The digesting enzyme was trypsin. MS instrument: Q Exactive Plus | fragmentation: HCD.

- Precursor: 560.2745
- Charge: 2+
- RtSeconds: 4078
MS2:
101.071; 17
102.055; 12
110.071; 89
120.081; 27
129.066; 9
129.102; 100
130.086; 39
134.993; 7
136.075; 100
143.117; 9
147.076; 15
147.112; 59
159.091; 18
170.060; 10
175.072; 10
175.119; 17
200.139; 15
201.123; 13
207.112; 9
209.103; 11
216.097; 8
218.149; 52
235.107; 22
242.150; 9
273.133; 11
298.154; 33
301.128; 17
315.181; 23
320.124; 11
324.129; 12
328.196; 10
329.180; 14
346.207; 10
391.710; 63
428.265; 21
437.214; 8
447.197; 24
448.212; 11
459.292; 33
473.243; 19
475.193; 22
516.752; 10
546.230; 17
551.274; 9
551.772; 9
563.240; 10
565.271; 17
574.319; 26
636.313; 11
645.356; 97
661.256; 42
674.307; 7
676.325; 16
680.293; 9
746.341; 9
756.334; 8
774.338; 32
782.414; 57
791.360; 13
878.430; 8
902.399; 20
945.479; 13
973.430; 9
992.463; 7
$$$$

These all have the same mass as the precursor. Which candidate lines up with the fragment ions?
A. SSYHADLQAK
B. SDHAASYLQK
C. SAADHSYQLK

Candidate A. The number of matched b and y ions is 17 for A, 3 for B and 3 for C.

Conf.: 99%
Annotated peaks:
147.112	y1
218.149	y2
346.207	y3
459.292	y4
574.319	y5
645.356	y6
782.414	y7
391.710	y7^2+
945.479	y8
473.243	y8^2+
175.072	b2
475.193	b4
546.230	b5
661.256	b6
774.338	b7
902.399	b8
973.430	b9
129.102	y1-H2O
130.086	y1-NH3
200.139	y2-H2O
201.123	y2-NH3
328.196	y3-H2O
329.180	y3-NH3
320.124	b3-H2O
756.334	b7-H2O
147.076	a2
447.197	a4
746.341	a7
551.274	precursor-H2O^2+
209.103	int. HA
242.150	int. LQ
273.133	int. YH-CO
301.128	int. YH
324.129	int. HAD
437.214	int. HADL
101.071	immonium Q
110.071	immonium H
136.075	immonium Y
551.772	precursor-H2O^2+ iso1